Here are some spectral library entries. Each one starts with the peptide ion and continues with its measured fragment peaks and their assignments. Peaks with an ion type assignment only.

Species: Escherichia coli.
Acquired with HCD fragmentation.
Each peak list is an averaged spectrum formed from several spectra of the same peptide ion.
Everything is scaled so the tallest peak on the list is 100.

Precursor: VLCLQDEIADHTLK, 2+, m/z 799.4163
110.071: 27 (immonium H); 129.102: 66 (y1-H2O)
147.113: 45 (y1); 185.165: 100 (a2)
213.160: 96 (b2); 316.169: 93 (b3)
498.305: 49 (y4); 613.331: 19 (y5)
684.372: 50 (y6); 797.453: 23 (y7)
926.492: 19 (y8); 1041.522: 48 (y9)
1169.582: 21 (y10); 1385.666: 29 (y12)
Confidence: 99%